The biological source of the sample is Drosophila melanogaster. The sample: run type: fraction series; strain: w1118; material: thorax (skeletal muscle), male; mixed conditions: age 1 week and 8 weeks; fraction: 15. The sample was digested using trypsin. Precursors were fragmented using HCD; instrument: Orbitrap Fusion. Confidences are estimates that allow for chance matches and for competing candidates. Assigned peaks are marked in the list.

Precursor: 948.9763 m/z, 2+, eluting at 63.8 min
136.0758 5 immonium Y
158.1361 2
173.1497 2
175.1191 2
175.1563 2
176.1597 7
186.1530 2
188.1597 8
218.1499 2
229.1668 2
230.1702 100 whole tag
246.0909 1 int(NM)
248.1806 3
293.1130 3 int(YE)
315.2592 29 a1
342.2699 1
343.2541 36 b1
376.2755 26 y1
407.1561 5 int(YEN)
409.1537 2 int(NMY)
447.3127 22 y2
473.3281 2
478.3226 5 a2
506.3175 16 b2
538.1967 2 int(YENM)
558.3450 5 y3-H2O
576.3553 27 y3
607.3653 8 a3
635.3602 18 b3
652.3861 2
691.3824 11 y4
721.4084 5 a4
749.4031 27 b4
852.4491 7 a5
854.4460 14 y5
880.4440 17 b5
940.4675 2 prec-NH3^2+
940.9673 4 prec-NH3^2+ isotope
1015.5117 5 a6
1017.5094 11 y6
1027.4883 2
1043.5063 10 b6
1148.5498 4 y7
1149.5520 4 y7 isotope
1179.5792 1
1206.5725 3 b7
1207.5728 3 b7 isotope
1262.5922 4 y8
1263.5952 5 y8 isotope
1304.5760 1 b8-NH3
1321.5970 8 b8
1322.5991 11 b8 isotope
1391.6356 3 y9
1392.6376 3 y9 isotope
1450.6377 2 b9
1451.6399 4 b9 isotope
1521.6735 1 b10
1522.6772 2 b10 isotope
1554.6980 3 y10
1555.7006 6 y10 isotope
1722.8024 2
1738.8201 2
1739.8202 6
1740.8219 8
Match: [+229.1629]-IYENMYYDEAK[+229.1629]
How sure: 0.99
PTMs: a TMT 6/10/11-plex tag on the N-terminus and a TMT 6/10/11-plex tag on K11
Formula: C81[13C]8H131N15[15N]2O26S
Monoisotopic mass: 1895.9381 Da
Precursor error: -0.0 ppm
Protein: SD10334p (unc-45, Q960B1)
Position in protein: 368-378
Taxon: Drosophila melanogaster
Observed mass: 1895.938 Da
Residues whose order the peaks leave open: none